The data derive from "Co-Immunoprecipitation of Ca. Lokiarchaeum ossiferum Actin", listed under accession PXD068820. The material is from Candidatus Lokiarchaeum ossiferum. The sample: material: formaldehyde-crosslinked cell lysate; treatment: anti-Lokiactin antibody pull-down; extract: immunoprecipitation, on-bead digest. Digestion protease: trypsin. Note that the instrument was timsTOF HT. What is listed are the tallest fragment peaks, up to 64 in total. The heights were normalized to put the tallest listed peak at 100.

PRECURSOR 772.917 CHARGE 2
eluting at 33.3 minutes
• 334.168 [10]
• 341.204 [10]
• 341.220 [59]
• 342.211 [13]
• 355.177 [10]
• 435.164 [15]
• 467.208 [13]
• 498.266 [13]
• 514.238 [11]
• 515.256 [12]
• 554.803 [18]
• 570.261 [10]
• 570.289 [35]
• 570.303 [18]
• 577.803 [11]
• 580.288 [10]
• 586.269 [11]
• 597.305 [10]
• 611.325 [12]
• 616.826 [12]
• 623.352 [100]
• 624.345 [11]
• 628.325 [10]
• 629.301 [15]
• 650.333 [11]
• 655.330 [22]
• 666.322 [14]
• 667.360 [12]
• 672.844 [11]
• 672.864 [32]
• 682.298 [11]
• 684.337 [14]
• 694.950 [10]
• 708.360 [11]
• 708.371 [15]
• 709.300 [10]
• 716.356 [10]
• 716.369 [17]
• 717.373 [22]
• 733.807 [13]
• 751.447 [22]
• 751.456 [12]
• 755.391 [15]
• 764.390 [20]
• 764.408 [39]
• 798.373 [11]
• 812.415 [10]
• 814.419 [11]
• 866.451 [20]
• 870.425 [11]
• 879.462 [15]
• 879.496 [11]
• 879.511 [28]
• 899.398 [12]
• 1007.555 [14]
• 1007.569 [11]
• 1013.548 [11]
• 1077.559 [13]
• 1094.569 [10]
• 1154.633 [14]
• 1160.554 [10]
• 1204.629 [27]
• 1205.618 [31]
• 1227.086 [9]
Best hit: LSW(+3.99)FQQKPGQPPK (fairly confident)
Theoretical neutral mass: 1543.8147 Da
Matched intensity: 34%
Bonds covered: 8 of 12
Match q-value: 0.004
Observed mass: 1543.819 Da
Order taken from the database: P8-Q10, P11-K13
What each peak is:
- 341.220: y3
- 623.352: y6
- 751.447: y7
- 879.511: y8
- 1007.569: y9
- 1154.633: y10
- 672.864: y11^2
- 716.369: y12^2
- 666.322: b5
- 1204.629: b10
- 764.408: parent-NH3^2